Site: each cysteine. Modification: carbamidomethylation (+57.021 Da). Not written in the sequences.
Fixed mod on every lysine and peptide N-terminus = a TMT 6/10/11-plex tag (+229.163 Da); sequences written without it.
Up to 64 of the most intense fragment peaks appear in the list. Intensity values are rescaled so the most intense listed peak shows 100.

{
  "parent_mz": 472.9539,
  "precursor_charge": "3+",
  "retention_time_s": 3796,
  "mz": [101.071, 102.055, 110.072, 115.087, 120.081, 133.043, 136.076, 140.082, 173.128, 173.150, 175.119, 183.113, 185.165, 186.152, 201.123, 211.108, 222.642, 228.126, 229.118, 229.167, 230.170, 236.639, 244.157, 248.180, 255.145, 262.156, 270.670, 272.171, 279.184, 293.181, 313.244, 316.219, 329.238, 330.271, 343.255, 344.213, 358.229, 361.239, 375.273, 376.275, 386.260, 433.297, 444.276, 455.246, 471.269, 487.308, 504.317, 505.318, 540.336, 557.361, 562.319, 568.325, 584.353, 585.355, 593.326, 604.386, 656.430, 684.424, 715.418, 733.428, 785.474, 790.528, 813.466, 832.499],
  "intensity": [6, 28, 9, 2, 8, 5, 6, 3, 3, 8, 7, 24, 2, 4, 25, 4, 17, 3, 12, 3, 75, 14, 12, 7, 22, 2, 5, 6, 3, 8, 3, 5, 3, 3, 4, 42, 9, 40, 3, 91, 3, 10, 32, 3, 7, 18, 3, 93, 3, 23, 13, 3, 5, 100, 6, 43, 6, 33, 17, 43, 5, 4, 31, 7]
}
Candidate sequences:
#1 NQLVEVEK - confident
PTMs: only the fixed ones; Molecular formula: C57[13C]8H111N13[15N]2O19; Error: +0.6 ppm; Stretches of unproven order: Q2-L3
Interpreted peaks:
101.071  immonium Q
102.055  immonium E
201.123  internal-VE-28
211.108  internal-VE-18
229.118  internal-VE
230.170  intact tag
244.157  y2-18^2
316.219  a1
344.213  b1
376.275  y1
444.276  a2
455.246  b2-17
487.308  y2-18
505.318  y2
557.361  a3
568.325  b3-17
585.355  b3
604.386  y3
656.430  a4
684.424  b4
715.418  y4-18
733.428  y4
785.474  a5
813.466  b5
832.499  y5

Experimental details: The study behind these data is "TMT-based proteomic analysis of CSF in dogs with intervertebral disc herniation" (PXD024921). Sample source (organism): Canis lupus familiaris. The sample: material: cerebrospinal fluid; multiplexed groups: intervertebral disc herniation and healthy control, with pooled internal standard. The protein sample was treated with trypsin for digestion. Recorded on Q Exactive Plus.